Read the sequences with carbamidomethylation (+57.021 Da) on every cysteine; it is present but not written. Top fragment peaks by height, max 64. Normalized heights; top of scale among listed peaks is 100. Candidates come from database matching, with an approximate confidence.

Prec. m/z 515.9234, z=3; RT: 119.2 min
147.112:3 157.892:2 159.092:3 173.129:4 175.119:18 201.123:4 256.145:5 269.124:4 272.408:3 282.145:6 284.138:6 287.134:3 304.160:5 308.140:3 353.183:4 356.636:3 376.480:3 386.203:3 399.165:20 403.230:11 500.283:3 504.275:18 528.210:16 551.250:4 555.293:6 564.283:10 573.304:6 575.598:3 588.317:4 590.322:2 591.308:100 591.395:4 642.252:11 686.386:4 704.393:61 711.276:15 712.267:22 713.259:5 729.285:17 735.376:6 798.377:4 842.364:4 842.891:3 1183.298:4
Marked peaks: 159.09 imm W, 173.13 internal SL-CO, 175.12 y1, 201.12 internal SL, 256.15 a2, 284.14 b2, 287.13 y2-NH3, 304.16 y2, 386.20 y3-NH3, 399.17 b3, 403.23 y3, 504.28 y4, 528.21 b4, 573.30 y5-H2O, 591.31 y5, 642.25 b5, 686.39 y6-H2O, 704.39 y6, 711.28 b6-H2O, 712.27 b6-NH3, 729.29 b6, 842.36 b7
Candidate sequences:
1) PWDENSLISTVER (very strong)
Mass error: +0.8 ppm | Explained intensity: 81% | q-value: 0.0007 | Source protein: Transcriptional regulator (B9G79_12095, A0A1Z3N9U7) | Taxon: Bdellovibrio bacteriovorus | Order not fixed by the main ion series: P1-W2

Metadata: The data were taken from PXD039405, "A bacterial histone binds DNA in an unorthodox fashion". Experimental condition: organism: Bdellovibrio bacteriovorus; material: cells; extract: whole cell extract; method: Q Exactive, HCD, 120 min gradient. Proteins were cut into peptides with trypsin. Peptide fragmentation: HCD.